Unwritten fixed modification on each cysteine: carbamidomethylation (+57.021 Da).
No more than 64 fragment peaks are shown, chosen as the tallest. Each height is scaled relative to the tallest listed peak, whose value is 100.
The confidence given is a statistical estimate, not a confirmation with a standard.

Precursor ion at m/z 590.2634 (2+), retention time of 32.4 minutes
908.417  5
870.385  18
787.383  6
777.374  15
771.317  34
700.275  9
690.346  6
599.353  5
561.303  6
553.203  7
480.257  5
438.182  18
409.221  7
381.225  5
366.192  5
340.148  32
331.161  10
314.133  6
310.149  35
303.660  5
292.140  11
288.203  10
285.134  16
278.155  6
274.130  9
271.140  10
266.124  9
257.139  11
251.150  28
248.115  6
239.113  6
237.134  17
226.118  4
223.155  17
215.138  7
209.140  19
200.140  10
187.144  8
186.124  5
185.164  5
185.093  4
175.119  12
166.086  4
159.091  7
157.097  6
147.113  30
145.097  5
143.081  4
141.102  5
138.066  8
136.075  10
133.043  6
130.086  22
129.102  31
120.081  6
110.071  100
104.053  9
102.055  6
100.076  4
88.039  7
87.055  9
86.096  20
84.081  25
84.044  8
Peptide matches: {"ATHVAFDCMK": "fairly high"}
Modifications: only the fixed ones
Chemical formula: C50H78N14O15S2
Precursor error: -7.6 ppm
Share of listed intensity explained: 55%
Bond coverage: 7 of 9
Protein: 1-acyl-sn-glycerol-3-phosphate acyltransferase epsilon (AGPAT5, Q9NUQ2)
Residues: 210-219
Species: Homo sapiens
Neutral mass: 1178.512 Da
Order not fixed by the main ion series: A1-H3
Fragment matches: 147.113 -> y1 | 278.155 -> y2 | 438.182 -> y3 | 553.203 -> y4 | 700.275 -> y5 | 771.317 -> y6 | 870.385 -> y7 | 310.149 -> b3 | 409.221 -> b4 | 480.257 -> b5 | 129.102 -> y1-18 | 130.086 -> y1-17 | 292.140 -> b3-18 | 145.097 -> a2 | 381.225 -> a4 | 209.140 -> internal HV-28 | 237.134 -> internal HV | 239.113 -> internal TH | 84.081 -> imm K-17 | 88.039 -> imm D | 104.053 -> imm M | 110.071 -> imm H | 120.081 -> imm F | 133.043 -> imm C(cam)

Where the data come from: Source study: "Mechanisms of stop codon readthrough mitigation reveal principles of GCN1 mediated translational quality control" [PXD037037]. Species in the dataset: Caenorhabditis elegans and Homo sapiens. Enzymatic digestion was performed using trypsin. Measured on Q Exactive HF (HCD).